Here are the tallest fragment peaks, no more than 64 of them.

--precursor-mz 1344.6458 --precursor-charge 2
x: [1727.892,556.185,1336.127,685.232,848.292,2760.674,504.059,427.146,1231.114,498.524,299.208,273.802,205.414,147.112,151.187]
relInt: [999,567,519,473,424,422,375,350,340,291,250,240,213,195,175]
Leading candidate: [-17.0265]-QEDAEEYLGFILNGLHEEMLNLK
Confidence: 0.90
Also possible: nothing close
Monoisotopic mass: 2687.2789 Da
Error: -0.7 ppm
Precursor neutral mass: 2687.277 Da
Peak labels: y1+ 147.112 | y15+ 1727.892 | b4+ 427.146 | b5+ 556.185 | b6+ 685.232 | b7+ 848.292 | precursor-NH3++ 1336.127

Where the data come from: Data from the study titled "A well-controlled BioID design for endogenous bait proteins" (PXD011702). The sample was prepared from Homo sapiens. Experimental condition: strain: HCT116; material: cells; treatment: doxorubicin and biotin; dose: doxorubicin 1 µM; biotin 50 µM; time: 24 h; medium: McCoy's 5A with dialyzed FBS; extract: streptavidin enrichment of biotinylated proteins. The protease here was trypsin. The mass spectrometer used for acquisition was Q Exactive. Fragment peaks have been charge-reduced to 1+ wherever their charge could be determined.